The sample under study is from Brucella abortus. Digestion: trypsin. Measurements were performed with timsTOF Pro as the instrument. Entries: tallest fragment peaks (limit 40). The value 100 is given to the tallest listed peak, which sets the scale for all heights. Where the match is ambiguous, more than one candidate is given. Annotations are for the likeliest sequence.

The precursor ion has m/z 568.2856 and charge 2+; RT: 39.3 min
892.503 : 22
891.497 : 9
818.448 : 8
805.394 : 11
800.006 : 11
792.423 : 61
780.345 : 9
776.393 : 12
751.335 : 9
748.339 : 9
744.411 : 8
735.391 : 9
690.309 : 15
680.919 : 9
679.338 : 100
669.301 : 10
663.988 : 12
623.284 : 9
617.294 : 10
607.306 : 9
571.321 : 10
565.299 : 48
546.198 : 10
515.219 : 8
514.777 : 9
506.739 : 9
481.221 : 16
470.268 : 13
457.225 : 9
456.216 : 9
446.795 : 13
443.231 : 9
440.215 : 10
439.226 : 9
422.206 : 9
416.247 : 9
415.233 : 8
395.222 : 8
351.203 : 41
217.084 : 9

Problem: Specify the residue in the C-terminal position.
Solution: Lysine (K).

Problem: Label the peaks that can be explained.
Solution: [(351.203, "y3 +FGK"), (565.299, "y5 +DV"), (679.338, "y6 +N"), (792.423, "y7 +L"), (891.497, "y8 +V"), (457.225, "b4"), (439.226, "b4-H2O"), (217.084, "a2")]

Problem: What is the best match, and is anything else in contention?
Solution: {"EDVLNDVFGK": "99%"}